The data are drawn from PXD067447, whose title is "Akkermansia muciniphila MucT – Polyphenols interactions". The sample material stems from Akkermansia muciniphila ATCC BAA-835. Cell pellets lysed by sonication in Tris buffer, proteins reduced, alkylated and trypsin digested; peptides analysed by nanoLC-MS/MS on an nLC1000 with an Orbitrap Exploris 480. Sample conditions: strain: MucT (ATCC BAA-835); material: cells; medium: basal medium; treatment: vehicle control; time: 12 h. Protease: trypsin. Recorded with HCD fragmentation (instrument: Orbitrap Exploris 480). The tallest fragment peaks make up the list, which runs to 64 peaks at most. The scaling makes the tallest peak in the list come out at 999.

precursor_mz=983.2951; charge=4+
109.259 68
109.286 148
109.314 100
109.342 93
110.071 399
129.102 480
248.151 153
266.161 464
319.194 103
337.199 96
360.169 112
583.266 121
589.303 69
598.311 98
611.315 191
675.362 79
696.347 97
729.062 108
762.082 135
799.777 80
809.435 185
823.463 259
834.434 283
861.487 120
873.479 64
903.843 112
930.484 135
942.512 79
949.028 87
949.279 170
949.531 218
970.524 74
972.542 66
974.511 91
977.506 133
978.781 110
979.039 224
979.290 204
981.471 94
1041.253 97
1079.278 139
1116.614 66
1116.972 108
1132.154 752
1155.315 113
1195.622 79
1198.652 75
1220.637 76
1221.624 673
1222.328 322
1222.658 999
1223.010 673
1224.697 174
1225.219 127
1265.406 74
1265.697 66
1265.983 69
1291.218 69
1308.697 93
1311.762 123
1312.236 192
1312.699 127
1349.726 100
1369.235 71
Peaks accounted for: [(319.194, "y3"), (873.479, "y8"), (930.484, "y9"), (1221.624, "y12"), (611.315, "y12(2+)"), (1349.726, "y13"), (675.362, "y13(2+)"), (970.524, "y19(2+)"), (1132.154, "y22(2+)"), (1224.697, "y24(2+)"), (1041.253, "y30(3+)"), (1116.614, "y32(3+)"), (1198.652, "y34(3+)"), (1222.328, "y35(3+)"), (949.028, "y36(4+)"), (266.161, "b2"), (337.199, "b3"), (583.266, "b5"), (696.347, "b6"), (809.435, "b7"), (981.471, "b9"), (1195.622, "b11"), (598.311, "b11(2+)"), (1308.697, "b12"), (834.434, "b15(2+)"), (729.062, "b20(3+)"), (762.082, "b21(3+)"), (799.777, "b22(3+)"), (823.463, "b23(3+)"), (1291.218, "b24(2+)"), (903.843, "b25(3+)"), (129.102, "y1-H2O"), (248.151, "b2-H2O"), (589.303, "b11-H2O(2+)"), (978.781, "parent-H2O(4+)"), (979.039, "parent-NH3(4+)"), (360.169, "int(C(pam)GK)"), (110.071, "immonium H"), (949.279, "y36(4+) iso1"), (949.531, "y36(4+) iso2"), (979.290, "parent-NH3(4+) iso1"), (1222.658, "y35(3+) iso1")]
First choice: HKAMDLIGDLTLC(pam)GKPILGHVIAIKPGHGPNTELTAK
Certainty: 85%
PTMs: propionamide on C13
Chemical formula: C175H293N49O49S2
Mass error: +3.3 ppm
Share of listed intensity explained: 75%
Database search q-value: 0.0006
Protein's organism: Akkermansia muciniphila
Residues whose order the peaks leave open: M4-D5, G8-D9, L10-T11, G14-K15, P16-L18, G19-H20, P26-H28, P30-L34, T35-K37